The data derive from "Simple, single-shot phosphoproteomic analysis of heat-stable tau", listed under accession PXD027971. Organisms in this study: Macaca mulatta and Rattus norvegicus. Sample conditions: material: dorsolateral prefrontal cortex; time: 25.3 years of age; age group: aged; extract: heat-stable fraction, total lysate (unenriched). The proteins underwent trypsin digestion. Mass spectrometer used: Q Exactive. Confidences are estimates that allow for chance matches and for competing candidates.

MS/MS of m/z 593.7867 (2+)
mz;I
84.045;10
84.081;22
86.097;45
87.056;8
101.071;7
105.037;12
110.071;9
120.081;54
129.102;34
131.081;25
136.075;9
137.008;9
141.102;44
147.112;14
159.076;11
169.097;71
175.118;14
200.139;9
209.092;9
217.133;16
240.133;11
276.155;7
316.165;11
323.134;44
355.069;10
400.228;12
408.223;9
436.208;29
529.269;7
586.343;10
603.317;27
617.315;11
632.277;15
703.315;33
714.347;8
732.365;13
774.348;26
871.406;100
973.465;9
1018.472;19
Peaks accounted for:
175.118 → y1
400.228 → y4
529.269 → y5
632.277 → y6
703.315 → y7
774.348 → y8
871.406 → y9
436.208 → y9 2+
1018.472 → y10
169.097 → b2
316.165 → b3
141.102 → a2
240.133 → internal PAA
84.045 → E-H2O immonium
120.081 → F immonium
Sequence: APFPAACEAPGR
Confidence in the match: 99%
Modifications: none; Chemical formula: C52H79N15O15S; Calculated mass: 1185.5601 Da; Bonds covered: 8 of 11; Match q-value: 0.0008; Observed mass: 1185.559 Da; Residues the ladder does not order: A1-P2, A9-G11